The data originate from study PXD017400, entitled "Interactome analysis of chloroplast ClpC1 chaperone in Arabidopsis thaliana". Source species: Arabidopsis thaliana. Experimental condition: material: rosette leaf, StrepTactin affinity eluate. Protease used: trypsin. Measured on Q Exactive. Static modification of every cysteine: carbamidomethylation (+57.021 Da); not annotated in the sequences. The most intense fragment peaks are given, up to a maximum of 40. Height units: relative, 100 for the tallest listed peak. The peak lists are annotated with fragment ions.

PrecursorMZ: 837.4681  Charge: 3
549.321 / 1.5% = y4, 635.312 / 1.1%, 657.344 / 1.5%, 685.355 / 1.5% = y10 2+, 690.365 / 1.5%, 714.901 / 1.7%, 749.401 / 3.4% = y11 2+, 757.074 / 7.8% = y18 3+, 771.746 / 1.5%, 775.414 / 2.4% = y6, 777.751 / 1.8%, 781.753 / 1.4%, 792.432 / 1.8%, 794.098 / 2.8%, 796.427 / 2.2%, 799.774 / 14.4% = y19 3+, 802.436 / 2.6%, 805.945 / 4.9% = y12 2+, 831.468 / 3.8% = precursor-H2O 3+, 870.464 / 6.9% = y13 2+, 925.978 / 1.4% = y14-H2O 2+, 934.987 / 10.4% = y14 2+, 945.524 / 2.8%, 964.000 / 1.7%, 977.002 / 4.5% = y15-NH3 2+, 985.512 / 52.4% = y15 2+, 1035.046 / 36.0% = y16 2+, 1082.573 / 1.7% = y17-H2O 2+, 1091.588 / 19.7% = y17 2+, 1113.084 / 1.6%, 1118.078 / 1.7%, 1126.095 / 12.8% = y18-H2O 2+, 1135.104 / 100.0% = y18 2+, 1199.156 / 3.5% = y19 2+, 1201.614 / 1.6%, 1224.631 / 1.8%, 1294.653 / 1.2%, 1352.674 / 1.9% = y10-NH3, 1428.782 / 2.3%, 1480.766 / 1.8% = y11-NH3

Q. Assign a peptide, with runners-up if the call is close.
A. IKSLVTEELKQYFRPEFLNR (99%)